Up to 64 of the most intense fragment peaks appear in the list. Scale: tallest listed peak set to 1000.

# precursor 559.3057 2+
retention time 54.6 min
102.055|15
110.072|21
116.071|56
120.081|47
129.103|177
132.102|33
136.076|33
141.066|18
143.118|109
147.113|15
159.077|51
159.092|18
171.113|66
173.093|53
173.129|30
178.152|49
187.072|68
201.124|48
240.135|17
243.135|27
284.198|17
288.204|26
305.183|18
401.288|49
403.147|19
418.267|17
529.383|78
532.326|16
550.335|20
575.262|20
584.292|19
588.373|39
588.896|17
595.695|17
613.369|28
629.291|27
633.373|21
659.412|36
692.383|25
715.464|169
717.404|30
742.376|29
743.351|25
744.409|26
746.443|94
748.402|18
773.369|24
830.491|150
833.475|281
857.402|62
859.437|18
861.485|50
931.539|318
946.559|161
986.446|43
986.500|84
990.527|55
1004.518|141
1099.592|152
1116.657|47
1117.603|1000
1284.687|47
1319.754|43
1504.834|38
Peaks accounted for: 102.06 immonium E, 132.10 y1+, 159.08 a2+, 159.09 immonium W, 187.07 b2+, 288.20 y2+, 401.29 y3+, 403.15 b4+, 529.38 y4+, 715.46 y5+, 830.49 y6+, 931.54 y7+, 986.50 b8+, 1117.60 precursor+
Peptide: GETDWKLRL 99%
Error: +3.7 ppm
Intensity explained: 46%
Bond coverage: 7 of 8
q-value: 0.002
From protein: Probable phospholipid-transporting ATPase IIA (ATP9A, O75110)
Order not fixed by the main ion series: G1-E2

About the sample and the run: The sample is from Homo sapiens. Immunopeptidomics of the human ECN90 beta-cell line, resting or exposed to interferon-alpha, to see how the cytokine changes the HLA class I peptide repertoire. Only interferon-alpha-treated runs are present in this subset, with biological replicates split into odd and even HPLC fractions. Conditions of this sample: strain: ECN90 beta-cell line; material: pancreatic beta cells; treatment: interferon-alpha; fraction: odd HPLC fractions pool. Enzyme field: none; sample not digested. Instrument = Q Exactive HF.